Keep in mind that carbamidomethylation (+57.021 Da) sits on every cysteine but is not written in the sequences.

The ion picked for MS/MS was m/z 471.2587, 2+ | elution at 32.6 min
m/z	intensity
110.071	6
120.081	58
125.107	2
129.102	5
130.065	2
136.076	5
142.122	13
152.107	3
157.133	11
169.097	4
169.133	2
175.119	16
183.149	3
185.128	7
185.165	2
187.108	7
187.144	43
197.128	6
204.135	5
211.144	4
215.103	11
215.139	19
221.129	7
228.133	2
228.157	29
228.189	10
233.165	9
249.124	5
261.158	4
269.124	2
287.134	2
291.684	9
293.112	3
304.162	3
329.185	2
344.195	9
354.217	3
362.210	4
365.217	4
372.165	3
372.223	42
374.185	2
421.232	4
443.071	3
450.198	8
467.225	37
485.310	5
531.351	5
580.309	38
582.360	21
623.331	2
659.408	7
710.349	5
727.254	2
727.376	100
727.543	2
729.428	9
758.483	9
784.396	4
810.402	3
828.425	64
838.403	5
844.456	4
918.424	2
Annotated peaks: 175.12 (y1 +R); 304.16 (y2 +E); 467.23 (y3 +Y); 580.31 (y4 +L); 727.38 (y5 +F); 828.43 (y6 +T); 215.14 (b2 +IT); 362.21 (b3 +F); 287.13 (y2-NH3); 450.20 (y3-NH3); 710.35 (y5-NH3); 197.13 (b2-H2O); 344.20 (b3-H2O); 187.14 (a2); 221.13 (int. TF-CO); 233.17 (int. FL-CO); 249.12 (int. TF); 261.16 (int. FL); 293.11 (int. YE); 120.08 (imm(F)); 136.08 (imm(Y))
Shortlist:
1) ITFLYER (prob. 0.99)
Theoretical neutral mass: 940.5018 Da
Intensity explained: 61%
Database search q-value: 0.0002
Precursor neutral mass: 940.503 Da

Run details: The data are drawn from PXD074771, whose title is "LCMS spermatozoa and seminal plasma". Sample: Equus caballus. Recorded for this sample: material: spermatozoa (semen pellet). The digesting enzyme was trypsin. Instrument: Q Exactive HF (fragmentation by HCD).